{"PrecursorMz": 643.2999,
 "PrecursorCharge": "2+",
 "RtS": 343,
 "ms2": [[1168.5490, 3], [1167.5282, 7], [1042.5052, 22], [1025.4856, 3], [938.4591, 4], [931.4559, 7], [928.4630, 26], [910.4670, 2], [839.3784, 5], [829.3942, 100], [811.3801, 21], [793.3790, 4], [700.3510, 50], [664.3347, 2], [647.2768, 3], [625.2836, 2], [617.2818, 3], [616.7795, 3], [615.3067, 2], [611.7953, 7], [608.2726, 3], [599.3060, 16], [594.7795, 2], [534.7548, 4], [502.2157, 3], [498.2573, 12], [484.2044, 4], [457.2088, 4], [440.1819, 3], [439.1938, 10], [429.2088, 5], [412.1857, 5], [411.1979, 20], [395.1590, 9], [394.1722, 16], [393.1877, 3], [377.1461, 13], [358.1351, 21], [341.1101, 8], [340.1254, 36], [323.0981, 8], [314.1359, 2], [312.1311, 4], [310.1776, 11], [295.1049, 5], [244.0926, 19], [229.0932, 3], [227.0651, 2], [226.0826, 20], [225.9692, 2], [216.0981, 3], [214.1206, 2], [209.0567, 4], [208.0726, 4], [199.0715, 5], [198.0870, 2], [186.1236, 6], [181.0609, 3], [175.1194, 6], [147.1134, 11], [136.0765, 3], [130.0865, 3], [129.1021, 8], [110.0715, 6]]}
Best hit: ENNVETTSTYK - near certain, 99%
Modifications: none | Elemental formula: C53H84N14O23 | Precursor error: +1.5 ppm | Explained intensity: 69% | Cleavages seen: 8 of 10 | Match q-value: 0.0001
Annotated peaks:
* 129.1021 = y1-H2O
* 130.0865 = y1-NH3
* 136.0765 = immonium Y
* 147.1134 = y1
* 186.1236 = int. NV-CO
* 214.1206 = int. NV
* 216.0981 = a2
* 226.0826 = b2-H2O
* 227.0651 = b2-NH3
* 229.0932 = int. NN
* 244.0926 = b2
* 310.1776 = y2
* 340.1254 = b3-H2O
* 341.1101 = b3-NH3
* 358.1351 = b3
* 429.2088 = a4
* 439.1938 = b4-H2O
* 440.1819 = b4-NH3
* 457.2088 = b4
* 498.2573 = y4
* 599.3060 = y5
* 700.3510 = y6
* 811.3801 = y7-H2O
* 829.3942 = y7
* 928.4630 = y8
* 1025.4856 = y9-NH3
* 1042.5052 = y9

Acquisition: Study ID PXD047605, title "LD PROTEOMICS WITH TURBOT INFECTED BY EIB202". The biological source of the sample is Scophthalmus maximus. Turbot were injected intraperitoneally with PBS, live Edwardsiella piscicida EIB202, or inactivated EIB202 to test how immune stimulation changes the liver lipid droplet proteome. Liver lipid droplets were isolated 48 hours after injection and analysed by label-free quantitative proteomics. The sample: material: liver lipid droplets; time: 48 hours post-injection; treatment: PBS injection (control). Peptides were produced with trypsin as the protease. MS instrument: Q Exactive HF | fragmentation: HCD.